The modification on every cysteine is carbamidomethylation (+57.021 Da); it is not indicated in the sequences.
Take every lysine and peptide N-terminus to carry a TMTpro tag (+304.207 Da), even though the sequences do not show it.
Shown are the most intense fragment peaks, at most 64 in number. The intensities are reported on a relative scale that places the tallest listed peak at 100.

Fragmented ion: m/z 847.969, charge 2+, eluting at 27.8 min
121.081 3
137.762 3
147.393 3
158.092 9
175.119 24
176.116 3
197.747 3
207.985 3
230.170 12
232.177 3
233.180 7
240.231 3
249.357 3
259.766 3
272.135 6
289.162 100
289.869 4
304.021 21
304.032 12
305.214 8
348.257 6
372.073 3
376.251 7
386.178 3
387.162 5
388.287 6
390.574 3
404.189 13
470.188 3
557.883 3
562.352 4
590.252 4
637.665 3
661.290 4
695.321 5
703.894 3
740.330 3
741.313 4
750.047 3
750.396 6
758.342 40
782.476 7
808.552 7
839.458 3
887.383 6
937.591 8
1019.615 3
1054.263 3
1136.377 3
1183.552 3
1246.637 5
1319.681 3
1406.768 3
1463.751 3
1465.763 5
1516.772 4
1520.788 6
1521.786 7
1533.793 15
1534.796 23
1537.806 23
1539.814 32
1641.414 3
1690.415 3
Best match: AKEPAGEN(+0.98)GGR, firm
Chemical formula: C59[13C]14H121N17[15N]4O24; Theoretical neutral mass: 1693.9244 Da; Intensity explained: 51%; Bonds covered: 8 of 10; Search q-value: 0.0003; Protein: NADPH--cytochrome P450 reductase (Por, P00388); Precursor neutral mass: 1693.923 Da; Residues whose order the peaks leave open: G6-E7
Identified fragments:
158.092 → y1-NH3
175.119 → y1
272.135 → y3-NH3
289.162 → y3
305.214 → whole tag
348.257 → a1
376.251 → b1
386.178 → y4-H2O
387.162 → y4-NH3
404.189 → y4
470.188 → internal PAGEN(+0.98)
562.352 → internal KE
590.252 → y6
661.290 → y7
703.894 → b8^2+
740.330 → y8-H2O
741.313 → y8-NH3
758.342 → y8
808.552 → b2
839.458 → parent-NH3^2+
887.383 → y9
937.591 → b3
1319.681 → y10
1406.768 → b8

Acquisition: The sample was obtained from Rattus norvegicus. Recorded for this sample: strain: Wistar (RjHan:WI), male; material: liver; fraction: 2. Proteolytic enzyme: trypsin. Peptides were fragmented with HCD and the spectra were recorded on Q Exactive HF.